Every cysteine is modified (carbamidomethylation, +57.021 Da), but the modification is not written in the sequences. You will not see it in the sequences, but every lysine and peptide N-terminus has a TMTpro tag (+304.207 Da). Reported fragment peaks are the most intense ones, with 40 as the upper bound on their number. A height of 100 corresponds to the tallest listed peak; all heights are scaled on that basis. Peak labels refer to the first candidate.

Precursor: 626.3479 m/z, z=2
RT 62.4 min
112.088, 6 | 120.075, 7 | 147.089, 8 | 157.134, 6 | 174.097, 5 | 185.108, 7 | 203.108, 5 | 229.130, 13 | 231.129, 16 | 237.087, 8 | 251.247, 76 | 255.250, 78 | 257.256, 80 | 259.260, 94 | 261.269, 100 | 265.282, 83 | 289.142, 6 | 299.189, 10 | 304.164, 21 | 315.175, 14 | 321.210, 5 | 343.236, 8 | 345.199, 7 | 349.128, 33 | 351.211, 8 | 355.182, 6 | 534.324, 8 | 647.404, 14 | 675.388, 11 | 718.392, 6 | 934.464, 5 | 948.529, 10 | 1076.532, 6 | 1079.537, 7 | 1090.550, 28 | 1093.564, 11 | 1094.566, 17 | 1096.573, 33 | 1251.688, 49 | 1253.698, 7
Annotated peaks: 1251.688 is precursor | 304.164 is y2 | 647.404 is b4 | 948.529 is b7 | 534.324 is b3 | 112.088 is immonium R-NH3
Sequence: ASALVSDER
Estimated probability: 0.90
Mods: only the fixed ones
Precursor mass error: +1.7 ppm
Explained intensity: 12%
Bond coverage: 3 of 8
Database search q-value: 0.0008
Source protein: LETM1 domain-containing protein 1 isoform X7 (Letmd1, A0A9J7FBK1)
Residues: 201-209

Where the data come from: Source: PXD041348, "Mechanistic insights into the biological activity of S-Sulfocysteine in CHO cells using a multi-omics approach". Sampled organism(s): Cricetulus griseus. Experimental condition: run type: fraction series; strain: CHO-K1 GS; material: cells; extract: tryptic peptides, high pH reversed-phase fraction; fraction: fraction 1. Proteolysis: trypsin. MS/MS acquired on timsTOF Pro.